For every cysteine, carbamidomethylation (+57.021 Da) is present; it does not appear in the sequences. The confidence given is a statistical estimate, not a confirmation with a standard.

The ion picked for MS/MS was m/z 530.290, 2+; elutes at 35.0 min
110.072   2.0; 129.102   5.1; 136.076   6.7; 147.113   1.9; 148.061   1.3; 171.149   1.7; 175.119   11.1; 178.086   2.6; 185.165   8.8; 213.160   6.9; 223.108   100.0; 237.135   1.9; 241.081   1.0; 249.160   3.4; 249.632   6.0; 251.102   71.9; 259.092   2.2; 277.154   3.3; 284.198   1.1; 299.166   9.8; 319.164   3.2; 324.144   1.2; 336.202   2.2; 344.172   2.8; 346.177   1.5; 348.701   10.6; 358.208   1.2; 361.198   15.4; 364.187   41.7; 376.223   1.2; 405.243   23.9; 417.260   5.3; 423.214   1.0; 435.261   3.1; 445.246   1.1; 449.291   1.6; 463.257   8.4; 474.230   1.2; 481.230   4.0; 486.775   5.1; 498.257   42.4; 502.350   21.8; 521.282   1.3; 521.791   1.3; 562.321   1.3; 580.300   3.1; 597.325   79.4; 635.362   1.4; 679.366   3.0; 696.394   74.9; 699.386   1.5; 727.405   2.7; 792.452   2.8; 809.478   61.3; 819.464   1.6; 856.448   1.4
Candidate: SYLVVHWR (very high)
Chemical formula: C51H74N14O11
Calculated mass: 1058.5661 Da
Explained intensity: 90%
Residues the ladder does not order: none
Explained peaks: 175.119 [y1]; 361.198 [y2]; 498.257 [y3]; 597.325 [y4]; 299.166 [y4++]; 696.394 [y5]; 348.701 [y5++]; 809.478 [y6]; 405.243 [y6++]; 486.775 [y7++]; 251.102 [b2]; 364.187 [b3]; 463.257 [b4]; 562.321 [b5]; 699.386 [b6]; 344.172 [y2-NH3]; 481.230 [y3-NH3]; 580.300 [y4-NH3]; 679.366 [y5-NH3]; 792.452 [y6-NH3]; 346.177 [b3-H2O]; 445.246 [b4-H2O]; 223.108 [a2]; 435.261 [a4]; 521.282 [prec-H2O++]; 185.165 [internal-LV-CO]; 213.160 [internal-LV]; 237.135 [internal-VH]; 249.160 [internal-YL-CO]; 277.154 [internal-YL]; 324.144 [internal-HW]; 336.202 [internal-VVH]; 376.223 [internal-YLV]; 423.214 [internal-VHW]; 110.072 [immonium H]; 136.076 [immonium Y]

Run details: Sample conditions: run type: standard. Fragmentation | HCD. No biological sample was used; the peptides were synthesised.